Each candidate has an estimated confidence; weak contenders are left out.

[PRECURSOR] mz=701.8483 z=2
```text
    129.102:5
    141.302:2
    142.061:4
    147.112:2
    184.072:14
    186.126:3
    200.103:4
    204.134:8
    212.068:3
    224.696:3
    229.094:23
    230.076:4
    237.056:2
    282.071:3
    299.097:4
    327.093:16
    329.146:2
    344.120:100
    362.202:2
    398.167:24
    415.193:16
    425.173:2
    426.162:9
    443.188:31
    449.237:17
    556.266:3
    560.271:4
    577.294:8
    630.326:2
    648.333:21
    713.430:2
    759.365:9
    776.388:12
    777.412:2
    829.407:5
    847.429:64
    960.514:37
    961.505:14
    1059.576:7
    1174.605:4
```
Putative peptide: [Carbamidomethyl]-GNDVIAQAQSGTGK (40%)
Measured neutral mass: 1401.682 Da
Ion assignments:
mz,ion
129.102,y(1)-H2O
147.112,y(1)
200.103,int AQ
204.134,y(2)
212.068,b(2)-NH3
229.094,b(2)
230.076,int ND
327.093,b(3)-NH3
329.146,int NDV
344.120,b(3)
362.202,y(4)
415.193,a(4)
425.173,b(4)-H2O
426.162,b(4)-NH3
443.188,b(4)
449.237,y(5)
556.266,b(5)
560.271,y(6)-NH3
577.294,y(6)
630.326,y(7)-H2O
648.333,y(7)
759.365,y(8)-NH3
776.388,y(8)
829.407,y(9)-H2O
847.429,y(9)
960.514,y(10)
1059.576,y(11)
1174.605,y(12)

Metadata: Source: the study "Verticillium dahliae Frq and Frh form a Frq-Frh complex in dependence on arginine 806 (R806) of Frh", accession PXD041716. Organism: Verticillium dahliae JR2. Recorded for this sample: strain: JR2; material: mycelium; medium: simulated xylem medium; time: 2 days; extract: GFP pull-down eluate. Proteins were proteolysed with trypsin. The measurements were made on Q Exactive HF. Peaks come from MaxQuant's processed lists, in which most multiply charged fragments are given as 1+.